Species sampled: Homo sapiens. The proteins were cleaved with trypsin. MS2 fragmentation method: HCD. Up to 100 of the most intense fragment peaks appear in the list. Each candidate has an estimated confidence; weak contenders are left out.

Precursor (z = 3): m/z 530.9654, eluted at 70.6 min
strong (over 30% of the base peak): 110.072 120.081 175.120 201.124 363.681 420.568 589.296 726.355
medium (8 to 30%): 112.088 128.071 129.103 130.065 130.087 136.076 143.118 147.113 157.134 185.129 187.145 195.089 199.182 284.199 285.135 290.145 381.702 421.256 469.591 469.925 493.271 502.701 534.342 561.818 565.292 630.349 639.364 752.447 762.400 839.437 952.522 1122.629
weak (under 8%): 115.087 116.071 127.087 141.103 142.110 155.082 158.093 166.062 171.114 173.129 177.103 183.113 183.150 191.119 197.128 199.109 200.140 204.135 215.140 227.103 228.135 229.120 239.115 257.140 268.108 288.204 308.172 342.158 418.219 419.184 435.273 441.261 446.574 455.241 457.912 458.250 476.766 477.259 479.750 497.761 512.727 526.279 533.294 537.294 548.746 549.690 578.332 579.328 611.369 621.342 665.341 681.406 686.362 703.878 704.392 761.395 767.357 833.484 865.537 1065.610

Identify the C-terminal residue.
Arginine (R)

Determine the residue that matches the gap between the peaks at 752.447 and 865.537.
The observed gap, 113.090, agrees with the residue mass of leucine or isoleucine (L/I), 113.084.

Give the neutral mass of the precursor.
1589.874 Da, the result of (m/z minus 1.00728) times 3.

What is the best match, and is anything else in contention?
LAFHGILLHGLEDR
Confidence: 99%

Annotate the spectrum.
y1 (175.120) | y2 (290.145) | y5 (589.296) | y6 (726.355) | y6²⁺ (363.681) | y7 (839.437) | y8 (952.522) | y8²⁺ (476.766) | y9 (1065.610) | y10 (1122.629) | y10²⁺ (561.818) | y11²⁺ (630.349) | y11³⁺ (420.568) | y12²⁺ (703.878) | y12³⁺ (469.591) | y13³⁺ (493.271) | b2 (185.129) | b5 (526.279) | b6 (639.364) | b7 (752.447) | b8 (865.537) | y1-NH3 (158.093) | a2 (157.134) | a6 (611.369) | int(GI-CO) (143.118) | int(GI) (171.114) | int(HG) (195.089) | int(FH-CO) (257.140) | int(GIL) (284.199) | int(FH) (285.135) | int(HGI) (308.172) | int(FHG) (342.158) | int(HGIL) (421.256) | int(FHGI) (455.241) | immonium H (110.072) | immonium R-NH3 (112.088) | immonium F (120.081) | y12³⁺ iso1 (469.925)